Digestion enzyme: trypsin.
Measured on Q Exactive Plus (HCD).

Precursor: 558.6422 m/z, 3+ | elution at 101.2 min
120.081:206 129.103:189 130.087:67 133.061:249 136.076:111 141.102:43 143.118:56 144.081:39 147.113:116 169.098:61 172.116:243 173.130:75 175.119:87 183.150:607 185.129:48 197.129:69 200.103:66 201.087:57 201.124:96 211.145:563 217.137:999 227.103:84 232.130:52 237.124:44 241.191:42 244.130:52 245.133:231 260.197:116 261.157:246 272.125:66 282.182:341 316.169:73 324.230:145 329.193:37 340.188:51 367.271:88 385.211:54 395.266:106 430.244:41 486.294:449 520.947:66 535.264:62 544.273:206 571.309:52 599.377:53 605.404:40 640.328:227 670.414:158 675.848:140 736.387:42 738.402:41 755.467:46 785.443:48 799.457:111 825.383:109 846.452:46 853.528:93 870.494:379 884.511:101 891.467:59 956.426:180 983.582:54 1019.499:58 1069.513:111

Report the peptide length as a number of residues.
Peptide length = 16 residues.

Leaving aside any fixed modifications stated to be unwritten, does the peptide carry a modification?
No modification to report.

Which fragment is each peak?
y(1) 147.113
y(2) 261.157
y(5) 544.273
y(8) 825.383
y(9) 956.426
y(10) 1069.513
y(10)++ 535.264
y(12)++ 640.328
y(13)++ 675.848
y(15)+++ 520.947
b(2) 211.145
b(3) 324.230
b(4) 395.266
b(6) 605.404
y(1)-H2O 129.103
y(1)-NH3 130.087
y(2)-NH3 244.130
a(2) 183.150
a(4) 367.271
internal PIA 282.182

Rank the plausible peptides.
LPIAPLIMGSHPADNK (high)